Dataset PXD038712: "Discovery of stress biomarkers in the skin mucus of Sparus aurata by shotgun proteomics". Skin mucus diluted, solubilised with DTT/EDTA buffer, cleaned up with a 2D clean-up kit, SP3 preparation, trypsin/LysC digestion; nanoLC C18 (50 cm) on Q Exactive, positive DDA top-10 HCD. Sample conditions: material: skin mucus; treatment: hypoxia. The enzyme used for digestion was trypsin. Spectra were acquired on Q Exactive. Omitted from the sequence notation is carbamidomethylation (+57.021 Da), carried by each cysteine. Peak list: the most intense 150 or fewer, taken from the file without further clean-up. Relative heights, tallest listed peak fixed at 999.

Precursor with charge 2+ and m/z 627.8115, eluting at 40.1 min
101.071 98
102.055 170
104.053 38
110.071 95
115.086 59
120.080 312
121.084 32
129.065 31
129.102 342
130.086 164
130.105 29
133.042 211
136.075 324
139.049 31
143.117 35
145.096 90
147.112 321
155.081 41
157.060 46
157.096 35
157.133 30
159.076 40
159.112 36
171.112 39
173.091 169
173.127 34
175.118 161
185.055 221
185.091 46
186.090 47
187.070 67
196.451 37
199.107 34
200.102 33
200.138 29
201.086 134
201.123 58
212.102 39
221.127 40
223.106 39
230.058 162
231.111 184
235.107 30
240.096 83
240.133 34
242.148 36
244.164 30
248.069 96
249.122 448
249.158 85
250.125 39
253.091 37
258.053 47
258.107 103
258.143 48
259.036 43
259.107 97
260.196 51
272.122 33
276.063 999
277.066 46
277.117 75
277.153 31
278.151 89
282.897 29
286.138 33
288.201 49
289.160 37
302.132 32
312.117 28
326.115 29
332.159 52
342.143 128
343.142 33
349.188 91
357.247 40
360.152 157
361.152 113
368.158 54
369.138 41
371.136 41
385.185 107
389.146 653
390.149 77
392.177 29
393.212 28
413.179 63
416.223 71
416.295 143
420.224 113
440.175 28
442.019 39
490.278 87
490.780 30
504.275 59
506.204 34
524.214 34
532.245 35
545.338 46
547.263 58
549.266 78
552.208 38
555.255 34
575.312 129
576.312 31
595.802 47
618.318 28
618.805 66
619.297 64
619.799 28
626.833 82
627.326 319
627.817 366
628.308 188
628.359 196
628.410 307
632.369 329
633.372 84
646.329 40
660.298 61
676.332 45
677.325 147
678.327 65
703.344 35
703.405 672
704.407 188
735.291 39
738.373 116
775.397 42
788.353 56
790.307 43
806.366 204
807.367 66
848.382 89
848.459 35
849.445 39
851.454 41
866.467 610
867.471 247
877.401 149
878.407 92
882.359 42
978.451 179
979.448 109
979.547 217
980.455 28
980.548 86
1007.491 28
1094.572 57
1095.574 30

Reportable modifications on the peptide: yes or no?
No modifications to list.

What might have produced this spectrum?
CDLYASELRK (confidence 99%)

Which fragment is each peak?
b2 at 276.063; y6 at 703.405; b3 at 389.146; y7 at 866.467; y1-H2O at 129.102; y5 at 632.369; imm. Y at 136.075; y1 at 147.112; y7 isotope at 867.471; y8 at 979.547; a1 at 133.042; y6 isotope at 704.407; imm. E at 102.055; y1-NH3 at 130.086; y3 at 416.295; a2 at 248.069; y8++ at 490.278; y8 isotope at 980.548; int(LY-CO) at 249.158; y5 isotope at 633.372; b3 isotope at 390.149; p-H2O++ at 618.805; p-NH3++ at 619.297; y9 at 1094.572; b2-H2O at 258.053; y4 at 545.338; b2 isotope at 277.066; b3-H2O at 371.136; int(AS) at 159.076; y7-NH3 at 849.445; b4 at 552.208; y7-H2O at 848.459; a4 at 524.214; int(LY) at 277.153; y8++ isotope at 490.780; y9 isotope at 1095.574; int(YA) at 235.107; int(DLY) at 392.177; y1-H2O isotope at 130.105; p-NH3++ isotope at 619.799